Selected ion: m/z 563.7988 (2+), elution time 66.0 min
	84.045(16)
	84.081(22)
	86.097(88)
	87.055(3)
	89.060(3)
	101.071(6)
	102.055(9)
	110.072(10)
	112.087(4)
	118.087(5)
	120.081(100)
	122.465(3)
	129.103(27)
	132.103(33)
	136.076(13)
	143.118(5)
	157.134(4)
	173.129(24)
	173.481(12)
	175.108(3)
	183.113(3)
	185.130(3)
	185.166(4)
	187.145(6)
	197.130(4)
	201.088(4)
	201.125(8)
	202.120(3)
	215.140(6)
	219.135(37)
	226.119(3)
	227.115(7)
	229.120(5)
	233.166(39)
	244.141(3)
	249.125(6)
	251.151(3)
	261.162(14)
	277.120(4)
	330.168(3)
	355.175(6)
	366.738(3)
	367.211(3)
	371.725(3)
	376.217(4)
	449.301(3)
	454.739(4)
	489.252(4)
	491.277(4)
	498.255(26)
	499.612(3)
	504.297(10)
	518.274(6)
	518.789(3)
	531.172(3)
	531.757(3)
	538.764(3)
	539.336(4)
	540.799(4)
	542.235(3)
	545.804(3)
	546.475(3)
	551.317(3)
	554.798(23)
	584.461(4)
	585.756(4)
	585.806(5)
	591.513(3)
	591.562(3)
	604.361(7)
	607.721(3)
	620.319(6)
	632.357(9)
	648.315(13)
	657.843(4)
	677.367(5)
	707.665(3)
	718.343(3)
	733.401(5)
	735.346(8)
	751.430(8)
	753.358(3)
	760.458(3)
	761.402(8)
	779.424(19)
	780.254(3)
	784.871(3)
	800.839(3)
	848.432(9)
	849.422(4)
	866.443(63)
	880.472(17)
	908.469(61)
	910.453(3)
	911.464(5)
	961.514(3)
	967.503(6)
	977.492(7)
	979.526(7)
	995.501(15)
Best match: FLSRQFESL
Est. probability: 0.99
Mods: none
Calculated monoisotopic mass: 1125.5819 Da
Error: +1.1 ppm
Bond coverage: 7 of 8
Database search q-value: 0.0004
Taxon: Homo sapiens
Peak identities:
imm E-18: 84.045
imm L/I: 86.097
imm Q: 101.071
imm E: 102.055
imm R-17: 112.087
imm F: 120.081
y1: 132.103
y2-18: 201.125
y2: 219.135
a2: 233.166
b4-17^2: 244.141
internal FE-28: 249.125
b2: 261.162
internal FE: 277.120
y3-18: 330.168
b7^2: 454.739
b8-18^2: 489.252
b8^2: 498.255
b4: 504.297
parent-18^2: 554.798
a5: 604.361
b5: 632.357
a6: 751.430
b6: 779.424
y7-18: 848.432
y7-17: 849.422
y7: 866.443
a7: 880.472
b7: 908.469
y8-18: 961.514
a8: 967.503
b8-18: 977.492
y8: 979.526
b8: 995.501

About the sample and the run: Sample: Homo sapiens. Sample details: run type: fraction series; strain: SK-N-MC expressing HLA-A*02:01; material: cells; health: Ewing sarcoma; treatment: interferon gamma; dose: 100 IU/mL; time: 24 h; extract: HLA class I peptides (bb7.2 immunoprecipitation); fraction: 3. Enzyme: none (no digestion step). Instrument: Orbitrap Fusion (fragmentation by HCD).